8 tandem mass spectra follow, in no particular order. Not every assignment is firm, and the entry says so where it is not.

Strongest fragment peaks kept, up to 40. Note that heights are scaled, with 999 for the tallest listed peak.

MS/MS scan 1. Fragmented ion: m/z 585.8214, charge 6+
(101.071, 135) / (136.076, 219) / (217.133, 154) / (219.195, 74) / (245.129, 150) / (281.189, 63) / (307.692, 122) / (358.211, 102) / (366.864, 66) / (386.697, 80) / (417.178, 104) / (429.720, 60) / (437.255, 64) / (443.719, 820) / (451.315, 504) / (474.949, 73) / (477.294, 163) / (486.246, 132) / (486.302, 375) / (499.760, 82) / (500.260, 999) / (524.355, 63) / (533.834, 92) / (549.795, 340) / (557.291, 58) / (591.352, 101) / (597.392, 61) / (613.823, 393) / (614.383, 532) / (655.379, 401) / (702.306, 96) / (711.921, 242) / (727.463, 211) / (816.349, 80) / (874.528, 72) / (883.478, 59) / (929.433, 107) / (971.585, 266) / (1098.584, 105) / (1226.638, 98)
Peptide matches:
- (itraq8)-HDSQNLVQPGFDGLNNLITGLPFLYK(itraq8) via the M+1 peak (tentative)
- (itraq8)-HDSQNLVQPGFDGLNN(deam)LITGLPFLYK(itraq8) (speculative)
- (itraq8)-HDSQNLVQPGFDGLN(deam)NLITGLPFLYK(itraq8) (speculative)
The extra dalton could be deamidation or an isotope peak.
Precursor neutral mass: 3508.885 Da (M+1 peak)
Fragment annotation, assuming the first: 500.260: b6 2+; 443.719: b5 2+; 614.383: y2; 451.315: y1; 613.823: b8 2+; 486.302: y5 2+; 549.795: b7 2+; 971.585: y5; 136.076: Imm-Y; 727.463: y3; 217.133: internal-PF-CO; 245.129: internal-PF; 101.071: Imm-Q; 307.692: y2 2+; 1098.584: b7; 417.178: internal-PGFD; 358.211: internal-LPF; 1226.638: b8; 386.697: b4 2+; 874.528: y4; 557.291: b2

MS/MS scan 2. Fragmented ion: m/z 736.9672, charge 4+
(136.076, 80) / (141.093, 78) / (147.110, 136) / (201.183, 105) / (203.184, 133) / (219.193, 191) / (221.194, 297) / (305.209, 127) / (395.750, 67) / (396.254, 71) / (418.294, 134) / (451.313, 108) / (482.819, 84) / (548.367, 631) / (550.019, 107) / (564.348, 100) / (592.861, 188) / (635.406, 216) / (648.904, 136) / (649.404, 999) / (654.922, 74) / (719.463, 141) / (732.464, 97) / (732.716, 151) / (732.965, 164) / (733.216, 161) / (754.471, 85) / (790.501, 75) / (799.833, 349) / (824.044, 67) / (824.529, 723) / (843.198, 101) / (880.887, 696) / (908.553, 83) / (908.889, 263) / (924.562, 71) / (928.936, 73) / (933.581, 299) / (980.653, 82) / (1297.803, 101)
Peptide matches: no reliable match
Precursor neutral mass: 2943.840 Da

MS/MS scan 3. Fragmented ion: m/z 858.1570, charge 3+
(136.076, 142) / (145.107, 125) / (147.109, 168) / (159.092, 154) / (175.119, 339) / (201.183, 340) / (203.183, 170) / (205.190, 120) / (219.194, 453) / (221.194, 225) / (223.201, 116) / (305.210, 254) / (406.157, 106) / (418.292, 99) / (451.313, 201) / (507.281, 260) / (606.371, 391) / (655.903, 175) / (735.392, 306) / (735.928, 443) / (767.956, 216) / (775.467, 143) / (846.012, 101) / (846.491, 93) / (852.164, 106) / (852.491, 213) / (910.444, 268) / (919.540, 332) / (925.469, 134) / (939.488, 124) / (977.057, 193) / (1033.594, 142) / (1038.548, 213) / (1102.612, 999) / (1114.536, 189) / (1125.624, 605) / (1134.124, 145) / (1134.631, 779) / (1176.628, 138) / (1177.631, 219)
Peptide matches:
- (itraq8)-W(ox)LDFGVK(itraq8)PTETVSSLLR (good)
Mods: an iTRAQ 8-plex tag on the N-terminus, oxidation on W1 and an iTRAQ 8-plex tag on K7
Share of listed intensity explained: 55%
Precursor neutral mass: 2571.449 Da
Fragment annotation: 1102.612: y10; 1134.631: b15-NH3 2+; 735.928: b7 2+; 175.119: y1; 919.540: y14 2+; 735.392: b3; 507.281: b1; 305.210: cleaved tag; 767.956: y11 2+; 852.491: precursor-NH3 3+; 1038.548: b6; 977.057: y15 2+; 159.092: Imm-W; 1134.124: b15-H2O 2+; 775.467: y7; 1033.594: y16 2+; 939.488: b5; 852.164: precursor-H2O 3+; 846.012: y13 2+

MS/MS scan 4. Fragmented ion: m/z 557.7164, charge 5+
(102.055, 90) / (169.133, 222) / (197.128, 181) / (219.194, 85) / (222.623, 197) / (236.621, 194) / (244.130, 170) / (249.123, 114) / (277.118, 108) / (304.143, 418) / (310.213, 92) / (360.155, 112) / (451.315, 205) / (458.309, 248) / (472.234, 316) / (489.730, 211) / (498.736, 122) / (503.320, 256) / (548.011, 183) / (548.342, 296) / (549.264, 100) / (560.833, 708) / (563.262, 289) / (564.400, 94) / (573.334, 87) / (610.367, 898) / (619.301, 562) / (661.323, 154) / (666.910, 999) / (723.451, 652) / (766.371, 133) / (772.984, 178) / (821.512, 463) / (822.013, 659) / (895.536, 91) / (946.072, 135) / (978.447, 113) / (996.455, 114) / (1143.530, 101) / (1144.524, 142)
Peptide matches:
- RM(ox)PAFFETFPVILVDK(itraq8)DGIIR (firm)
Mods: oxidation on M2 and an iTRAQ 8-plex tag on K16
Share of listed intensity explained: 89%
Precursor neutral mass: 2783.546 Da
Fragment annotation: 666.910: y9 2+; 610.367: y8 2+; 560.833: y7 2+; 822.013: y12 2+ isotope; 723.451: y10 2+; 619.301: b5; 821.512: y12 2+; 304.143: b2; 472.234: b4; 548.342: y12 3+ isotope; 563.262: b9-H2O 2+; 503.320: y6 2+; 458.309: y4; 169.133: internal-PV-CO; 489.730: b8-H2O 2+; 236.621: b4 2+; 548.011: y12 3+; 197.128: internal-PV; 772.984: y11 2+; 661.323: b11-H2O 2+; 1144.524: b9 isotope; 766.371: b6; 498.736: b8 2+; 996.455: b8; 249.123: internal-TF; 978.447: b8-H2O; 277.118: internal-FE; 1143.530: b9; 310.213: internal-PVI; 102.055: Imm-E; 573.334: y5

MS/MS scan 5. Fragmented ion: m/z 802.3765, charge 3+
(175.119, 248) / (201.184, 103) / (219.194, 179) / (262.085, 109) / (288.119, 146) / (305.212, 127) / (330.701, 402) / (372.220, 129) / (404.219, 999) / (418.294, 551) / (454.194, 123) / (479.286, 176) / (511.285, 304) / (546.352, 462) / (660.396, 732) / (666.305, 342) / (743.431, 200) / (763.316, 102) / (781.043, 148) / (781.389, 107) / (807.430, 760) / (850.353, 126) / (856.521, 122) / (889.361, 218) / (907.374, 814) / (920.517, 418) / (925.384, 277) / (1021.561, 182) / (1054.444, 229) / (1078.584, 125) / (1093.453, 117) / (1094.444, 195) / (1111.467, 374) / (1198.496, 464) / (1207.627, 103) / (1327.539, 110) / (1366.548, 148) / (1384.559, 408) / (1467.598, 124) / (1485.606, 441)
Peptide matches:
- (itraq8)-LQNM(ox)ITGESGFGSD(-h2o)SSSTER (tentative)
- (itraq8)-LQNM(ox)ITGESGFGS(-h2o)DSSSTER (speculative)
The site of the modification is ambiguous.
Precursor neutral mass: 2404.108 Da
Fragment annotation, assuming the first: 907.374: y9; 807.430: b4; 660.396: b3; 418.294: b1; 1198.496: y12; 546.352: b2; 1485.606: y15; 920.517: b5; 1384.559: y14; 1111.467: y11; 666.305: y6; 175.119: y1; 1054.444: y10; 889.361: y9-H2O; 743.431: b4-CH4SO; 1094.444: y11-NH3; 1021.561: b6; 781.043: precursor-CH4SO 3+; 1366.548: y14-H2O; 288.119: internal-TGE; 305.212: cleaved tag; 850.353: y8; 1078.584: b7; 1467.598: y15-H2O; 454.194: y9 2+; 856.521: b5-CH4SO; 1093.453: y11-H2O; 1327.539: y13; 262.085: internal-NM(ox); 1207.627: b8; 763.316: y7

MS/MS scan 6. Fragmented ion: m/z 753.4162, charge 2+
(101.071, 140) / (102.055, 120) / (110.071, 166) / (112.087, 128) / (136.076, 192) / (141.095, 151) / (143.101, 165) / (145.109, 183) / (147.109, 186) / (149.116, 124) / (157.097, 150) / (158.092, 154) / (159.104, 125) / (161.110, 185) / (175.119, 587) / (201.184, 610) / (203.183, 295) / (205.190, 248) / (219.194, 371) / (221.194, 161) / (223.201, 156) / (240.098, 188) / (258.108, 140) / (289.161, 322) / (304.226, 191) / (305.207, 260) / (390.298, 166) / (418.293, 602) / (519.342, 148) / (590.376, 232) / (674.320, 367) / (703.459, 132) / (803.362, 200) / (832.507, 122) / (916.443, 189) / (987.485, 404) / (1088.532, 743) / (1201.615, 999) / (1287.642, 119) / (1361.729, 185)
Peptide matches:
- (itraq8)-LTALEQQQ(deam)NR (tentative)
- (itraq8)-LTALEQQ(deam)QNR (speculative)
- (itraq8)-LTALEQ(deam)QQNR (speculative)
The site of the modification is ambiguous.
Precursor neutral mass: 1504.818 Da
Fragment annotation, assuming the first: 1088.532: y9; 418.293: b1; 175.119: y1; 987.485: y8; 674.320: y5; 289.161: y2; 590.376: b3; 803.362: y6; 916.443: y7; 240.098: internal-EQ-H2O; 390.298: a1; 158.092: y1-NH3; 519.342: b2; 101.071: Imm-Q; 258.108: internal-EQ; 703.459: b4; 112.087: Imm-R-NH3; 832.507: b5; 102.055: Imm-E

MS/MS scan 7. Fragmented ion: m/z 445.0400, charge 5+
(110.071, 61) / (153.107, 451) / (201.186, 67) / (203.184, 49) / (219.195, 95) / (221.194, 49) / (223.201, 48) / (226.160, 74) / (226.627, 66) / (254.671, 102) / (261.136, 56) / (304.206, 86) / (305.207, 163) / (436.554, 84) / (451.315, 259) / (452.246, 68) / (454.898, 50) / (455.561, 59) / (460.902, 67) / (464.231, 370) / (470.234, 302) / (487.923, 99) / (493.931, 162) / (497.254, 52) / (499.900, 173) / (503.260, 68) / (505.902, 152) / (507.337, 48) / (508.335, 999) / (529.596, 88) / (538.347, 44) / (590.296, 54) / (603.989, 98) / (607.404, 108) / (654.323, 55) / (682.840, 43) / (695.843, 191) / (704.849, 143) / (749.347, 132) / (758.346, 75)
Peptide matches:
- (itraq8)-M(ox)C(cam)GVDH(ox)IHAGTVVGK(itraq8) (speculative)
- (itraq8)-M(ox)C(cam)GVDHIH(ox)AGTVVGK(itraq8) (speculative)
The site of the modification is ambiguous.
Precursor neutral mass: 2220.164 Da
Fragment annotation, assuming the first: 508.335: y2; 451.315: y1; 505.902: b11 3+; 749.347: b11-H2O 2+; 607.404: y3; 254.671: y2 2+; 304.206: y3 2+; 758.346: b11 2+; 226.160: y1 2+; 452.246: b1; 110.071: Imm-H

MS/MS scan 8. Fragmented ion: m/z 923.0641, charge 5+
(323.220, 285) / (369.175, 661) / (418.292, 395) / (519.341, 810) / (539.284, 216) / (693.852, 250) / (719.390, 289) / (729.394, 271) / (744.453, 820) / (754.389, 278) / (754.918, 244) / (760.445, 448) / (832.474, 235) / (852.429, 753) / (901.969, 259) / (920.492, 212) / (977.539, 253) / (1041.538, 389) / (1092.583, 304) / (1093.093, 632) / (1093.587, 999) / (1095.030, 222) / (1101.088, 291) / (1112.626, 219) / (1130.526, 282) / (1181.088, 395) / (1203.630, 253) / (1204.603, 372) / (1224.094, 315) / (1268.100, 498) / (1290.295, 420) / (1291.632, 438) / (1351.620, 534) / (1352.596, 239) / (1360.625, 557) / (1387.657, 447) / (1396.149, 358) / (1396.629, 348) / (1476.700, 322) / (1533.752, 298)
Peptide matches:
- (itraq8)-ITPQPGVDPVEAAAAVAGESSTATW(diox)TVVWTDLLTAC(cam)DRYR (speculative)
- (itraq8)-ITPQPGVDPVEAAAAVAGESSTATWTVVW(diox)TDLLTAC(cam)DRYR (speculative)
The site of the modification is ambiguous.
Precursor neutral mass: 4610.284 Da
Fragment annotation, assuming the first: 744.453: b4; 519.341: b2; 369.175: internal-PGVD; 1360.625: y23 2+; 1351.620: y23-H2O 2+; 1387.657: y24-NH3 2+; 418.292: b1; 1396.149: y24 2+; 1224.094: y20 2+; 1112.626: b8; 539.284: internal-PVEAAA

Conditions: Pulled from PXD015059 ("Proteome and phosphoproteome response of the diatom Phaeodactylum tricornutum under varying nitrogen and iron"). organism=Phaeodactylum tricornutum. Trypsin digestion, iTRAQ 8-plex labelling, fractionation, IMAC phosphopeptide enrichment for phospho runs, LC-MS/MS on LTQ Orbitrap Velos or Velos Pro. The peptides result from digestion with trypsin. The peptides were measured on LTQ Orbitrap Velos.